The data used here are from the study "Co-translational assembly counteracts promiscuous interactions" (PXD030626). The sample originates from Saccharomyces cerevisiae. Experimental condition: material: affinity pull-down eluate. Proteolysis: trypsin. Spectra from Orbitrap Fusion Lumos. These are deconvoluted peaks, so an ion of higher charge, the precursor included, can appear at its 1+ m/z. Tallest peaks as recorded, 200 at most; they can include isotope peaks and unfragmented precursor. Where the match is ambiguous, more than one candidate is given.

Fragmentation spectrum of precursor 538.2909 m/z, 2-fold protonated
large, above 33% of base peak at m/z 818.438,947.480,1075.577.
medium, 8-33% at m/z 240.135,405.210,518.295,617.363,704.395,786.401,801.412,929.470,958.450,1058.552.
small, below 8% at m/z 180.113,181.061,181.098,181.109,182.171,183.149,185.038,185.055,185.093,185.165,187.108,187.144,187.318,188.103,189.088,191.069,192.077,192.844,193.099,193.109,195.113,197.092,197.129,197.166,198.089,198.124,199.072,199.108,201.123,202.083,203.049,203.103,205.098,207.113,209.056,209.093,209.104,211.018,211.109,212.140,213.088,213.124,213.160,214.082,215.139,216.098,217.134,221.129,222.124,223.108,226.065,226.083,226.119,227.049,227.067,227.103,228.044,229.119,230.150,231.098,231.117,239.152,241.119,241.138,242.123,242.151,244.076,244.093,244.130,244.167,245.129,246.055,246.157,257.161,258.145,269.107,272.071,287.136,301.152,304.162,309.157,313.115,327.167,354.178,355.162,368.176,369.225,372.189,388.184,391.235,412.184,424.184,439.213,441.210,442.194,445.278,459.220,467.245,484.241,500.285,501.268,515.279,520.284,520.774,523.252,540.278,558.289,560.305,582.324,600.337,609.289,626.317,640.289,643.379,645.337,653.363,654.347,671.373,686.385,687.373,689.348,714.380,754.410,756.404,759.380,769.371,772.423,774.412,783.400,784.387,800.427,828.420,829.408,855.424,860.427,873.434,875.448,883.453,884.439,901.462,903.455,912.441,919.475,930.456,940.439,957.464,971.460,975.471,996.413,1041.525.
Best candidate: KENSVLTER 99%
Mods: none | Calculated monoisotopic mass: 1074.5669 Da | Cleavages seen: 8 of 8 | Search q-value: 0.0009 | Protein: Acetyl-CoA carboxylase (ACC1, Q00955) | Position in protein: 1671-1679 | Specificity: one end was not made by the enzyme | Residues whose order the peaks leave open: none
Fragment assignments: y2 304.162, y3 405.210, y4 518.295, y5 617.363, y6 704.395, y7 818.438, y8 947.480, b2 258.145, b3 372.189, b4 459.220, b5 558.289, b6 671.373, b7 772.423, b8 901.462, y2-NH3 287.136, y3-NH3 388.184, y4-H2O 500.285, y4-NH3 501.268, y5-NH3 600.337, y6-H2O 686.385, y6-NH3 687.373, y7-H2O 800.427, y7-NH3 801.412, y8-H2O 929.470, y8-NH3 930.456, b2-H2O 240.135, b2-NH3 241.119, b3-H2O 354.178, b3-NH3 355.162, b4-H2O 441.210, b4-NH3 442.194, b5-H2O 540.278, b6-H2O 653.363, b6-NH3 654.347, b7-H2O 754.410, b8-H2O 883.453, b8-NH3 884.439, a2 230.150, a6 643.379, prec 1075.577, internal VL-CO 185.165, internal SV 187.108, internal LT-CO 187.144, internal LT-H2O 197.129, internal NS 202.083, internal TE-CO 203.103, internal TE-H2O 213.088, internal VL 213.160, internal LT 215.139, internal EN-CO 216.098, internal EN-H2O 226.083, internal TE 231.098, internal EN 244.093, internal NSV 301.152, b2-H2O M+1 241.138, b2-NH3 M+1 242.123